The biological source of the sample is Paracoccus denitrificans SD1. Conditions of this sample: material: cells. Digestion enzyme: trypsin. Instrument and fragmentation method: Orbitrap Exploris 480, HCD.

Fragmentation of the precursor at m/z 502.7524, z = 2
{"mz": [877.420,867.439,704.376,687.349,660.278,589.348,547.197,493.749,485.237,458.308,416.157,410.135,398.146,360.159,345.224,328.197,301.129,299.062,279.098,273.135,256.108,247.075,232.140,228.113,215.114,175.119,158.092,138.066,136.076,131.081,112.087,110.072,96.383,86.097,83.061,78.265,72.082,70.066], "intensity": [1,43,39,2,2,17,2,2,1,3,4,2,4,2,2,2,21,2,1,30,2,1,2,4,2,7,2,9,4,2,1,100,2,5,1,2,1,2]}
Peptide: HYDMLLGR
Chance of being right: 99%
Modifications: none; Molecular formula: C44H69N13O12S; Theoretical neutral mass: 1003.4909 Da; Bonds covered: 7 of 7; Precursor neutral mass: 1003.490 Da; Stretches of unproven order: none
Ion assignments: 110.07: Imm-H, 867.44: y7, 704.38: y6, 273.14: a2, 301.13: b2, 589.35: y5, 175.12: y1, 86.10: Imm-L/I, 136.08: Imm-Y, 398.15: b3-H2O, 416.16: b3, 458.31: y4, 360.16: DML internal, 660.28: b5, 345.22: y3, 328.20: y3-NH3, 215.11: y2-NH3, 232.14: y2, 493.75: precursor-H2O^2, 547.20: b4, 158.09: y1-NH3, 410.14: YDM internal, 687.35: y6-NH3, 247.08: DM internal, 112.09: Imm-R-NH3, 279.10: YD internal